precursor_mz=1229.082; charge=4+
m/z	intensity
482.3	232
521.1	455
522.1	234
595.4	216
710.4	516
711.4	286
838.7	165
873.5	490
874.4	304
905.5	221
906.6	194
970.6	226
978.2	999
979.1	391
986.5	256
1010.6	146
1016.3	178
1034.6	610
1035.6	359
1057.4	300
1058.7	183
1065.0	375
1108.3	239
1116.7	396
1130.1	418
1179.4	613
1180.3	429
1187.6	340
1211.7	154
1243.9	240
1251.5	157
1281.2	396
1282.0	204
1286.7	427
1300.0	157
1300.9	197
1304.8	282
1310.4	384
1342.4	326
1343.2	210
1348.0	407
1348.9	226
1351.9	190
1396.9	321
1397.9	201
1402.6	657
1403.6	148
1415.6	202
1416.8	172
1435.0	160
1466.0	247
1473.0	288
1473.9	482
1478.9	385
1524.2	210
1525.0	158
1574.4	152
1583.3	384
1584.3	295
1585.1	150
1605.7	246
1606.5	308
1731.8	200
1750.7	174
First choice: (tmtpro)-VSDTVVEPYN(deam)ATLSIHQLVEN(deam)TDETYC(cam)IDNEALYDIC(cam)FR
Match confidence: 45%
Other contenders: (tmtpro)-VSDTVVEPYN(deam)ATLSIHQ(deam)LVENTDETYC(cam)IDNEALYDIC(cam)FR 15%; (tmtpro)-VSDTVVEPYNATLSIHQLVEN(deam)TDETYC(cam)IDNEALYDIC(cam)FR selected as M+1 10%; (tmtpro)-VSDTVVEPYNATLSIHQ(deam)LVEN(deam)TDETYC(cam)IDNEALYDIC(cam)FR 10%
What each peak is, assuming the first:
482.3	232	y3
521.1	455	?
522.1	234	?
595.4	216	y4
710.4	516	y5
711.4	286	y5 13C
838.7	165	?
873.5	490	y6
874.4	304	y6 13C
905.5	221	b6
906.6	194	?
970.6	226	?
978.2	999	?
979.1	391	?
986.5	256	y7
1010.6	146	?
1016.3	178	?
1034.6	610	b7
1035.6	359	b7 13C
1057.4	300	y8
1058.7	183	?
1065.0	375	?
1108.3	239	?
1116.7	396	?
1130.1	418	?
1179.4	613	?
1180.3	429	?
1187.6	340	?
1211.7	154	?
1243.9	240	?
1251.5	157	b20++
1281.2	396	?
1282.0	204	?
1286.7	427	?
1300.0	157	?
1300.9	197	?
1304.8	282	?
1310.4	384	?
1342.4	326	?
1343.2	210	?
1348.0	407	?
1348.9	226	?
1351.9	190	?
1396.9	321	?
1397.9	201	?
1402.6	657	?
1403.6	148	?
1415.6	202	y11
1416.8	172	?
1435.0	160	?
1466.0	247	?
1473.0	288	?
1473.9	482	?
1478.9	385	?
1524.2	210	?
1525.0	158	?
1574.4	152	?
1583.3	384	?
1584.3	295	?
1585.1	150	?
1605.7	246	?
1606.5	308	?
1731.8	200	?
1750.7	174	?

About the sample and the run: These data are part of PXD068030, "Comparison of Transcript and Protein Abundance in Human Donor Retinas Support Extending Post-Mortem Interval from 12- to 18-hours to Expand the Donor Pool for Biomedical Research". The material is from Homo sapiens. Conditions of this sample: material: retina (macular punch inferior to fovea); mixed in multiplex: post-mortem interval 12 h and 18 h, 7 donors; fraction: high pH fraction 22% acetonitrile. The proteins had been digested by trypsin. Fragmentation by CID; spectra measured on Orbitrap Eclipse. Fragment masses are of low resolution, good to about 0.5 m/z.